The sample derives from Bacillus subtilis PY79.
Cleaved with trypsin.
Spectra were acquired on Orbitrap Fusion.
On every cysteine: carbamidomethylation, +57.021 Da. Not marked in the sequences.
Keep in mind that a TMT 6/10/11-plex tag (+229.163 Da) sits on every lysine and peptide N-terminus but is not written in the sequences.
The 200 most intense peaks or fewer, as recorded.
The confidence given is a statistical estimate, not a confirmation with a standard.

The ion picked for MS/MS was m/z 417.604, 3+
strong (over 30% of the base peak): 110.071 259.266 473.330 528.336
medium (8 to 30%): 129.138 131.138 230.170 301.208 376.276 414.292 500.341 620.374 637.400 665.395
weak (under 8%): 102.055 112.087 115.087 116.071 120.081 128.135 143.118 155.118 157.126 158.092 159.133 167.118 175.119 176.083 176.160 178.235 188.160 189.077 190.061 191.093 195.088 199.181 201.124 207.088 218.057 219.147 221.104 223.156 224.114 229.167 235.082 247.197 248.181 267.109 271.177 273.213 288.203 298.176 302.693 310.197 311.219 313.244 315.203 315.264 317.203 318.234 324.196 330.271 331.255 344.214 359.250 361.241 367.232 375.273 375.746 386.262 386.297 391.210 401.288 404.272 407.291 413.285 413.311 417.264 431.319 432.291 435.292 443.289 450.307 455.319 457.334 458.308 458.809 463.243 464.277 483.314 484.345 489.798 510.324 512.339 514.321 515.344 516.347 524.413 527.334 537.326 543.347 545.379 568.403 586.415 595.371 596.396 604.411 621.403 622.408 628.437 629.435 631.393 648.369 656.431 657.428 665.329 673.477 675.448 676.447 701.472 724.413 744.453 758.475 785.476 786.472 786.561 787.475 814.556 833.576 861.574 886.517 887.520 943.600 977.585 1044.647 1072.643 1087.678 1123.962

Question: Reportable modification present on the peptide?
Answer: Negative.

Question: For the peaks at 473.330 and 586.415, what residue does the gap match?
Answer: The two peaks differ by 113.085; this matches leucine or isoleucine (L/I), residue mass 113.084.

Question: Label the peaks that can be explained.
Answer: [(110.071, "Imm-H"), (128.135, "reporter ion"), (129.138, "reporter ion"), (131.138, "reporter ion"), (230.170, "tag ion"), (273.213, "a1"), (301.208, "b1"), (324.196, "b4-18(2+)"), (359.250, "y1-17"), (376.276, "y1"), (386.297, "a2"), (414.292, "b2"), (455.319, "y2-18"), (473.330, "y2"), (500.341, "a3"), (510.324, "b3-18"), (528.336, "b3"), (568.403, "y3-18"), (586.415, "y3"), (637.400, "a4"), (648.369, "b4-17"), (665.395, "b4")]

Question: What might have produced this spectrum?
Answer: ALNHLPK
Match confidence: 0.99
Other contenders: none in contention

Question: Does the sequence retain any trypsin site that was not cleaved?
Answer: Zero missed sites.

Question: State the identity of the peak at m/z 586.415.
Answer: The signal at m/z 586.415 corresponds to y3, namely the last 3 residues (LPK), charge 1+.

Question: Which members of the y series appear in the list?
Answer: y1, y2 and y3.

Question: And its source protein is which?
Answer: tRNA pseudouridine synthase B (truB, P32732), residues 236 to 242.